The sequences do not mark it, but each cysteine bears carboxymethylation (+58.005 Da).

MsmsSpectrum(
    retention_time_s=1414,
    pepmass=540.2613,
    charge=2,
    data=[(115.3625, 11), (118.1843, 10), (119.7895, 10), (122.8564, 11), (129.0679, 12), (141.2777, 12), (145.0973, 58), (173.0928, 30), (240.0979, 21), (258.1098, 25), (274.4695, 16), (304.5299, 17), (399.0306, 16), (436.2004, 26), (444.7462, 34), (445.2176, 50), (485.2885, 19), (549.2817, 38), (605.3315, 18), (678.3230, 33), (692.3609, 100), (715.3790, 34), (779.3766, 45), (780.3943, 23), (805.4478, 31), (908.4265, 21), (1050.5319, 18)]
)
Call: TAQTELM(ox)NR (very strong, 99%)
Monoisotopic mass: 1078.5077 Da | Share of listed intensity explained: 45% | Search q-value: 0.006 | Protein match: Fructose-bisphosphate aldolase (MEDL_41564, A0A8S3T4S1) | Protein positions: 367-375 | Residues whose order the peaks leave open: T1-A2, M7-R9
Fragment annotation:
a2: 145.10
b2: 173.09
y3: 436.20
y7-H2O²⁺: 445.22
y4-CH4SO: 485.29
y4: 549.28
y5: 678.32
y6-CH4SO: 715.38
y6: 779.38

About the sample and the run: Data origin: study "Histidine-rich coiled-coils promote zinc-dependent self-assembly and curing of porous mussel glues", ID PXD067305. Sample: Mytilus edulis. Digestion protease: trypsin. Analysis was carried out on Orbitrap Fusion.